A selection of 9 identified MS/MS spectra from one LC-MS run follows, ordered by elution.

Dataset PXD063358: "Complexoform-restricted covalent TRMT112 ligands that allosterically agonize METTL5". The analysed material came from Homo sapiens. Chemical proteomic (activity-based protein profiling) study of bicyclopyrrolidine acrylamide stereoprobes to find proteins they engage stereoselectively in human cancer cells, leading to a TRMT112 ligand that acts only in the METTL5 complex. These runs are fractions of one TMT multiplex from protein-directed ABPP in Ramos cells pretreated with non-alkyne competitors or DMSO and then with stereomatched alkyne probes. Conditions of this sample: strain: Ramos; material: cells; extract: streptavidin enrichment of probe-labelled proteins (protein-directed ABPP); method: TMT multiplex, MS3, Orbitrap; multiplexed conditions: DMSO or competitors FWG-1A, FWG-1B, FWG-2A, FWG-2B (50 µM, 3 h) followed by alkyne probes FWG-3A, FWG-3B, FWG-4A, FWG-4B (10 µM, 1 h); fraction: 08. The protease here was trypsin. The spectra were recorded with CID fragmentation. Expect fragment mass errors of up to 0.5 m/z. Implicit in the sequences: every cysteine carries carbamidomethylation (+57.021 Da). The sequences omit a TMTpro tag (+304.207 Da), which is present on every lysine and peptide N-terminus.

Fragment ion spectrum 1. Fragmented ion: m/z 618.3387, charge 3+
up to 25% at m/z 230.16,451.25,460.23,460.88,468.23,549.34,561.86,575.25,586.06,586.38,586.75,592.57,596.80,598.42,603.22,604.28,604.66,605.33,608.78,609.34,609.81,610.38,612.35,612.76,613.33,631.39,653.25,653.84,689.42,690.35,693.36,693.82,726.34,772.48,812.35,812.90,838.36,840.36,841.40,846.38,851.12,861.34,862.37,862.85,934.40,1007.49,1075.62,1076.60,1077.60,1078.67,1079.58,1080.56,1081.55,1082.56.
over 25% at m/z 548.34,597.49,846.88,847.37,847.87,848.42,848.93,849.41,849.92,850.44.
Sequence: YYSSENTRPK 0.90
Peak identities: 548.34 (y2), 468.23 (b1), 631.39 (b2), 934.40 (b5), 612.76 (precursor-H2O 3+), 549.34 (y2 iso1)

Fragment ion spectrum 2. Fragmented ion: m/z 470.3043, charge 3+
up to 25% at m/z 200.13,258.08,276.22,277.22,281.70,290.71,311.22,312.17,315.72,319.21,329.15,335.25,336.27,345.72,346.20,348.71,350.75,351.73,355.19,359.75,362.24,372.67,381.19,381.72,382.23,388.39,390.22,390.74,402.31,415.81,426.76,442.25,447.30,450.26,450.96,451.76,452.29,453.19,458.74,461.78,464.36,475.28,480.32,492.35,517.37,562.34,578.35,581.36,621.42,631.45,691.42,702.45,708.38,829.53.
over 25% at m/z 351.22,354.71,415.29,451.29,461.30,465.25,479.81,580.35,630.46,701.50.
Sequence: VLIAQEK 0.99
Peak identities: 451.29 (y1), 580.35 (y2), 290.71 (y2 2+), 708.38 (y3), 354.71 (y3 2+), 390.22 (y4 2+), 517.37 (b2), 630.46 (b3), 701.50 (b4), 351.22 (b4 2+), 829.53 (b5), 415.29 (b5 2+), 479.81 (b6 2+), 562.34 (y2-H2O), 691.42 (y3-NH3), 581.36 (y2 iso1), 631.45 (b3 iso1), 702.45 (b4 iso1)

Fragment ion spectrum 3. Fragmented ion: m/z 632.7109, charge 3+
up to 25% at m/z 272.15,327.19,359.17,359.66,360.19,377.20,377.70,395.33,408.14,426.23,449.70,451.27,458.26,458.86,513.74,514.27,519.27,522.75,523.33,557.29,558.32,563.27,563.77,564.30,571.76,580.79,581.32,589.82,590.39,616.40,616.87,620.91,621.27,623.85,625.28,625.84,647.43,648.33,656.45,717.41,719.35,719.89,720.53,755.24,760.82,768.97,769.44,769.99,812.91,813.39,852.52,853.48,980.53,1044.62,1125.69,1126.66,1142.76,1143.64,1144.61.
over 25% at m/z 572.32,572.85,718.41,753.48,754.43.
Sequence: TIQAPTQVPVVVSPR 0.99
Peak identities: 272.15 (y2), 359.17 (y3), 458.26 (y4), 557.29 (y5), 656.45 (y6), 753.48 (y7), 377.20 (y7 2+), 852.52 (y8), 980.53 (y9), 589.82 (y11 2+), 625.28 (y12 2+), 519.27 (b2), 647.43 (b3), 718.41 (b4), 1044.62 (b7), 522.75 (b7 2+), 1143.64 (b8), 572.32 (b8 2+), 620.91 (b9 2+), 719.89 (b11 2+), 769.44 (b12 2+), 580.79 (y11-H2O 2+), 513.74 (b7-H2O 2+), 563.27 (b8-H2O 2+), 648.33 (b3 iso1), 719.35 (b4 iso1), 754.43 (y7 iso1), 853.48 (y8 iso1), 1144.61 (b8 iso1)

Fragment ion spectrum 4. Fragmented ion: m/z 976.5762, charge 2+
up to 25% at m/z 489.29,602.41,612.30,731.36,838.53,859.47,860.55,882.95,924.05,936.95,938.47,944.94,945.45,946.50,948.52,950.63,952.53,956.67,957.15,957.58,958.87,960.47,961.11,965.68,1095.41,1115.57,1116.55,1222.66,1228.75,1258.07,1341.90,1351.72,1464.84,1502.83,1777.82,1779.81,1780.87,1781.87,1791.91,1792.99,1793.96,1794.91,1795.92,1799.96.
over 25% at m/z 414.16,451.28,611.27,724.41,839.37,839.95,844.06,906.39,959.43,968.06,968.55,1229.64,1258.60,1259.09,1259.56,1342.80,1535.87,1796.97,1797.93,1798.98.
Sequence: LALEQQQLICK 0.90
Peak identities: 451.28 (y1), 611.27 (y2), 724.41 (y3), 965.68 (y5), 489.29 (b2), 602.41 (b3), 731.36 (b4), 859.47 (b5), 1115.57 (b7), 1228.75 (b8), 1341.90 (b9), 948.52 (y5-NH3), 968.55 (precursor-NH3 2+), 612.30 (y2 iso1)

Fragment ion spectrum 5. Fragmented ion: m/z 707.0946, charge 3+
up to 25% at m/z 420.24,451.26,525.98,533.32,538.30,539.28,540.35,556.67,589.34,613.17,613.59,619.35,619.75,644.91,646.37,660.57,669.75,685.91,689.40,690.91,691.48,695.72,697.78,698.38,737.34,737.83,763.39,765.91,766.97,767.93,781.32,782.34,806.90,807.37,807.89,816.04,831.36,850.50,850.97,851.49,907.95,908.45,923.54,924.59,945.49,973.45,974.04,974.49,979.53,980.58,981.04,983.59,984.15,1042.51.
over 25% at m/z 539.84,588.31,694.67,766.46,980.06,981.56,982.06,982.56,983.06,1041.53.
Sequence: DLLKPIQDVNSLR 0.99
Peak identities: 588.31 (y5), 831.36 (y7), 1041.53 (y9), 850.50 (y12 2+), 420.24 (b1), 533.32 (b2), 646.37 (b3), 539.84 (b4 2+), 644.91 (b6 2+), 766.46 (b8 2+), 816.04 (b9 2+), 806.90 (b9-H2O 2+), 589.34 (y5 iso1), 1042.51 (y9 iso1)

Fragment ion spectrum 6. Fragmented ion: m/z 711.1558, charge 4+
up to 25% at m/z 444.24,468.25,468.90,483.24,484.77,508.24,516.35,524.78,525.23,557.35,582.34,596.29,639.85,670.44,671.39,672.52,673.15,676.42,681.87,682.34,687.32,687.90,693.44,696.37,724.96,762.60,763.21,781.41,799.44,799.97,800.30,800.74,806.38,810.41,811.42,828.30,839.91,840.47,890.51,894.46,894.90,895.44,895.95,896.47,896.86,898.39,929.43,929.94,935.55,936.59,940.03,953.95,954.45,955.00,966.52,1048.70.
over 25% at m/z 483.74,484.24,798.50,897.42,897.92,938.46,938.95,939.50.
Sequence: KNDPQSITADDLHQLLVVAR 0.99
Peak identities: 444.24 (y4), 557.35 (y5), 670.44 (y6), 798.50 (y7), 935.55 (y8), 468.25 (y8 2+), 1048.70 (y9), 524.78 (y9 2+), 582.34 (y10 2+), 938.95 (y17 2+), 966.52 (b3), 483.74 (b3 2+), 839.91 (b10 2+), 897.42 (b11 2+), 953.95 (b12 2+), 682.34 (b13 3+), 724.96 (b14 3+), 762.60 (b15 3+), 671.39 (y6 iso1), 799.44 (y7 iso1), 936.59 (y8 iso1)

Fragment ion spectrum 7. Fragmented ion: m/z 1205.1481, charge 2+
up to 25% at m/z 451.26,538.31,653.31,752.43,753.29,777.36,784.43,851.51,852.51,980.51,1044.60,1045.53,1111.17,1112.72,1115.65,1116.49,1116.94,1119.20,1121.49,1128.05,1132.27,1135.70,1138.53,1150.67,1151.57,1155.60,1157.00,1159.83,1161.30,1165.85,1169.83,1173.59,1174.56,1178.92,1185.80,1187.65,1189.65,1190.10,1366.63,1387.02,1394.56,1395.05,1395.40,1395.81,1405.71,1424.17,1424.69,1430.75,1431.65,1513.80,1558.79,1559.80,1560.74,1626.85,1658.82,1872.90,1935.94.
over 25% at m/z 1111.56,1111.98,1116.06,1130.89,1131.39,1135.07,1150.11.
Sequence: AVNYVGAGTVEFIMDSK 0.90
Peak identities: 451.26 (y1), 538.31 (y2), 653.31 (y3), 784.43 (y4), 1044.60 (y6), 1173.59 (y7), 1430.75 (y10), 1558.79 (y12), 752.43 (b4), 851.51 (b5), 1155.60 (y7-H2O), 852.51 (b5 iso1), 1174.56 (y7 iso1)

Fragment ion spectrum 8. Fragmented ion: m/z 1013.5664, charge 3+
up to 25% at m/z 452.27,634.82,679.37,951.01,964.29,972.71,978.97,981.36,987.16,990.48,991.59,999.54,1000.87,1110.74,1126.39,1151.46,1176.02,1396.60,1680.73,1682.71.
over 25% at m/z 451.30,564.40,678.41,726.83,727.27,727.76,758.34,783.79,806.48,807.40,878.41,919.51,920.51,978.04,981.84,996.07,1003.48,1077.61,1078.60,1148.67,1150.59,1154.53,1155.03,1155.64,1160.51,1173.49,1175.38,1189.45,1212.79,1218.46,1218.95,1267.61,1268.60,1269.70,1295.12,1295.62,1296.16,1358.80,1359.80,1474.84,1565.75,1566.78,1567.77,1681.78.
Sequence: TEETLFEIQGIDPIASAIQNLK 0.99
Peak identities: 451.30 (y1), 564.40 (y2), 678.41 (y3), 806.48 (y4), 919.51 (y5), 990.48 (y6), 1077.61 (y7), 1148.67 (y8), 1358.80 (y10), 878.41 (b5), 1154.53 (b7), 1267.61 (b8), 1565.75 (b11), 783.79 (b11 2+), 1680.73 (b12), 981.84 (b15 2+), 1295.12 (b21 2+), 972.71 (b15-H2O 2+ or y6-H2O), 452.27 (y1 iso1), 807.40 (y4 iso1), 920.51 (y5 iso1), 1268.60 (b8 iso1), 1359.80 (y10 iso1)

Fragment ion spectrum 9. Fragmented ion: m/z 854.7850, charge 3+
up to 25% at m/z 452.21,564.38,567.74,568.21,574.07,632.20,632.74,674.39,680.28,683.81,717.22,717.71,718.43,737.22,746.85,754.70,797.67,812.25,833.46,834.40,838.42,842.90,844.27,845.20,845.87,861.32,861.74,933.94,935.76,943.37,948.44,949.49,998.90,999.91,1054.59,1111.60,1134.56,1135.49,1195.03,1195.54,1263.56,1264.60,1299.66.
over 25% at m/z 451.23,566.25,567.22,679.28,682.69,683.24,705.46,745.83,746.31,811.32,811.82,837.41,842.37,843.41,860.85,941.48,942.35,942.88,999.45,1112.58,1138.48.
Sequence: SSLIQDWETSGLVYLDYIR 0.99
Peak identities: 451.23 (y3), 566.25 (y4), 679.28 (y5), 842.37 (y6), 941.48 (y7), 1054.59 (y8), 1111.60 (y9), 1299.66 (y11), 705.46 (b4), 833.46 (b5), 948.44 (b6), 1134.56 (b7), 1263.56 (b8), 683.24 (b9 2+), 811.32 (b12 2+), 860.85 (b13 2+), 942.35 (b14 2+), 999.45 (b15 2+), 745.83 (b11-H2O 2+), 564.38 (a3), 452.21 (y3 iso1), 680.28 (y5 iso1), 949.49 (b6 iso1), 1135.49 (b7 iso1), 1264.60 (b8 iso1)